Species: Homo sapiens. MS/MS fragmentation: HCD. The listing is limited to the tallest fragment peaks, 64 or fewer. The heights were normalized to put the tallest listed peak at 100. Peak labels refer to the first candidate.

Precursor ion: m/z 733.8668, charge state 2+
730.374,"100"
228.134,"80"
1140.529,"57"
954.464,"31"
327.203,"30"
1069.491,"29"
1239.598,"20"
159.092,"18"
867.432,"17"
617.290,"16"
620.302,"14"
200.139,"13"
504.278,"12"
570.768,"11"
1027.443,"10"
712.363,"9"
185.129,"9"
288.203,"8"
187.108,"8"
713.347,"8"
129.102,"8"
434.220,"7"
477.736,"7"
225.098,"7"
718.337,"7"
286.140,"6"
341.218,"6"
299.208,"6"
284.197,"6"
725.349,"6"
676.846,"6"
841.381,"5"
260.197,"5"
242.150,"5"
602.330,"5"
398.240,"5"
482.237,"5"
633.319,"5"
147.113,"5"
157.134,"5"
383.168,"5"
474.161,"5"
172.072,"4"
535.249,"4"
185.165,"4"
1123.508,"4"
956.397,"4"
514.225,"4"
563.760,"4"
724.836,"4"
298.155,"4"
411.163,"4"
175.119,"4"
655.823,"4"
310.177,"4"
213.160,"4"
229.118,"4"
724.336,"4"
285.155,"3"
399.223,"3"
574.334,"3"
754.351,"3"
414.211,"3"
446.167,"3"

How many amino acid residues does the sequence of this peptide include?
Number of residues: 13.

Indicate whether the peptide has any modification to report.
Yes. Reportable: carbamylation on the N-terminus.

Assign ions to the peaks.
y2 +RI 288.203, y4 +SE 504.278, y5 +E 633.319, y6 +P 730.374, y7 +H 867.432, y7^2+ 434.220, y8 +S 954.464, y8^2+ 477.736, y9 +D 1069.491, y9^2+ 535.249, y10 +A 1140.529, y10^2+ 570.768, y11 +V 1239.598, y11^2+ 620.302, y12^2+ +L 676.846, b2 +[Carbamyl]-AL 228.134, b3 +V 327.203, b4 +A 398.240, y6-H2O 712.363, y6-NH3 713.347, y10-NH3 1123.508, a2 200.139, a3 299.208, prec-NH3^2+ 725.349, LV-CO internal 185.165, LV internal 213.160, SH internal 225.098, LVA internal 284.197, VAD internal 286.140, LVAD internal 399.223, ADSH internal 411.163

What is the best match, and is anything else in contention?
[Carbamyl]-ALVADSHPESERI (very high)

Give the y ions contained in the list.
y2, y4, y5, y6, y7, y8, y9, y10, y11 and y12.